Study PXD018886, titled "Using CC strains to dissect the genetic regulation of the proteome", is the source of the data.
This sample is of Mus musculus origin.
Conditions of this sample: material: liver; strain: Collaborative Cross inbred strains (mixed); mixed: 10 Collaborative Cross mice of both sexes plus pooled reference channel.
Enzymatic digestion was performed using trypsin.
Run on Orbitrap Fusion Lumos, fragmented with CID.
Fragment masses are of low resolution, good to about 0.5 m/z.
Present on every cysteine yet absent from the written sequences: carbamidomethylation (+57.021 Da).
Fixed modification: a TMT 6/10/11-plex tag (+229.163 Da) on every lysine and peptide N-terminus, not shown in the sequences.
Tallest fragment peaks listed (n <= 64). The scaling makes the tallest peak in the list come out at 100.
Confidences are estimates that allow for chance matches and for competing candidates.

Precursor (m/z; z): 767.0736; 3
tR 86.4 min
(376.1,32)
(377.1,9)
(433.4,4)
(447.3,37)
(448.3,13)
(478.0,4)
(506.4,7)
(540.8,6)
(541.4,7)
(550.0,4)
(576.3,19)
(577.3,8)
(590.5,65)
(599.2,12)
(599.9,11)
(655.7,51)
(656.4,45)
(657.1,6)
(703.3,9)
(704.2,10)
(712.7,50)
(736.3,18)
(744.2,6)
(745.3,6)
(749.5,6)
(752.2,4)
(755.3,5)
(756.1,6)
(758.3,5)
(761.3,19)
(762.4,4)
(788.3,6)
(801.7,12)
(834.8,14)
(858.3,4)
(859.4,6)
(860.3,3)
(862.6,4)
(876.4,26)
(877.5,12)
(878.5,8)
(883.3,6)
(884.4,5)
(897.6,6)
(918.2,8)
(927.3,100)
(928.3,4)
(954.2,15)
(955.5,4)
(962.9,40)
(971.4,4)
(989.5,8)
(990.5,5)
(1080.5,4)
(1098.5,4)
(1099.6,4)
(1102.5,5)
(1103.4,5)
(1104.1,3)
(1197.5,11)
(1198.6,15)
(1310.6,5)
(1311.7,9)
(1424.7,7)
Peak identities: 376.1 y1 +K | 447.3 y2 +A | 576.3 y3 +E | 704.2 y4 +Q | 761.3 y5 +G | 876.4 y6 +D | 989.5 y7 +L | 1102.5 y8 +L | 752.2 b4 | 883.3 b5 +M | 1098.5 b8 +AGS | 1197.5 b9 +V | 599.2 b9^2 | 1310.6 b10 +L | 655.7 b10^2 | 712.7 b11^2 +L | 862.6 b14^2 +DGQ | 927.3 b15^2 +E | 962.9 b16^2 +A | 858.3 y6-H2O | 859.4 y6-NH3 | 971.4 y7-H2O | 1080.5 b8-H2O | 540.8 b8-H2O^2 | 590.5 b9-H2O^2 | 703.3 b11-H2O^2 | 448.3 y2 isotope | 577.3 y3 isotope | 762.4 y5 isotope | 860.3 y6-NH3 isotope | 877.5 y6 isotope | 990.5 y7 isotope | 1103.4 y8 isotope
Call: FYDPMAGSVLLDGQEAK
Assignment confidence: 99%
Modified residues: only the fixed ones; Chemical formula: C98[13C]8H165N21[15N]2O31S; Monoisotopic mass: 2298.1972 Da; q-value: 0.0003; Residues whose order the peaks leave open: F1-P4, A6-S8